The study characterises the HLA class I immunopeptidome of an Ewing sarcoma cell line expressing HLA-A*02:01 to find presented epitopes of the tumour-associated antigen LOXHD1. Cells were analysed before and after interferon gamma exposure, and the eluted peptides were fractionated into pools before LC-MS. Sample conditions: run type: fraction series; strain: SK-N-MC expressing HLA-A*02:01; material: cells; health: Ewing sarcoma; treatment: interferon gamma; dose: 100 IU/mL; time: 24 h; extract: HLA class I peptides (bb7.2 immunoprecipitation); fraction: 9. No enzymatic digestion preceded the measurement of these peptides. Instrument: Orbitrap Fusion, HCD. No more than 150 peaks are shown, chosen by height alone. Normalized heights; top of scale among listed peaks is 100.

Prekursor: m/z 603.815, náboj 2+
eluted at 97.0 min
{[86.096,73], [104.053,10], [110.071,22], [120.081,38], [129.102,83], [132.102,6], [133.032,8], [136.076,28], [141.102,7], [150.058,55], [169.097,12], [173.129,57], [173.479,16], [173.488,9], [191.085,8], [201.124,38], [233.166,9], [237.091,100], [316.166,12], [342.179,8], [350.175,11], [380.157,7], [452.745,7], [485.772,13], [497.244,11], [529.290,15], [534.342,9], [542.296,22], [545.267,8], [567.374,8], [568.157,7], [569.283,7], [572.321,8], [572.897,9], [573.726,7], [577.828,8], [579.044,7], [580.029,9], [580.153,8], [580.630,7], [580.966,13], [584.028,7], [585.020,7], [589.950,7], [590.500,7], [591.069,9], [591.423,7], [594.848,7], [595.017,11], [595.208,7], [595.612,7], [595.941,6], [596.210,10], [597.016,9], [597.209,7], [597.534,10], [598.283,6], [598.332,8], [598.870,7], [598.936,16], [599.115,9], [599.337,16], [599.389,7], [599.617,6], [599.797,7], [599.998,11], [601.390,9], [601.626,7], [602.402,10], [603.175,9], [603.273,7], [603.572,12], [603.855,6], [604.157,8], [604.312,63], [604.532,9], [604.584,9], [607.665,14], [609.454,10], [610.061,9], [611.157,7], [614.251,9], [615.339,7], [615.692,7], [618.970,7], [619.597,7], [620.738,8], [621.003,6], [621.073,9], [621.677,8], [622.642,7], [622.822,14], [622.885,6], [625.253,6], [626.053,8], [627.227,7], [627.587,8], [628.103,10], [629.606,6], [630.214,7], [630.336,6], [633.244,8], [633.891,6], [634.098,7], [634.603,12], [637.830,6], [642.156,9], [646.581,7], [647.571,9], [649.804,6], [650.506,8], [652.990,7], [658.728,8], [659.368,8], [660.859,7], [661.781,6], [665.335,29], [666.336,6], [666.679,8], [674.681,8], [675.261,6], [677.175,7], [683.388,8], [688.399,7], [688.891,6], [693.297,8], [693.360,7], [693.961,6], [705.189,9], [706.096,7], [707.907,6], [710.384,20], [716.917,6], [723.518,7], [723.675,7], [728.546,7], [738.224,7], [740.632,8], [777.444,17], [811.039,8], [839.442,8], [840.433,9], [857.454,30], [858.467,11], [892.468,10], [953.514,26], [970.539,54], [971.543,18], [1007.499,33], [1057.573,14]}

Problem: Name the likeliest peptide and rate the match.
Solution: SLINNPAFISM, 99%

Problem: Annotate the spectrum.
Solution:
y2 237.091
imm L/I 86.096
a2 173.129
y1 150.058
b9 970.539
b2 201.124
imm F 120.081
b8 857.454
y6 665.335
b9-NH3 953.514
b5 542.296
b7 710.384
b9 13C 971.543
b10 1057.573
int(PA) 169.097
int(PAF) 316.166
y4 497.244
y3 350.175
imm M 104.053
b8-NH3 840.433
b8-H2O 839.442
int(INN) 342.179
int(PA-CO) 141.102
b7-NH3 693.360
y6 13C 666.336

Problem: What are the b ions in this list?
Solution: b2, b5, b7, b8, b9 and b10.

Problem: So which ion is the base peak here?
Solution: The signal at m/z 237.091 corresponds to y2, namely the last 2 residues (SM), charge 1+.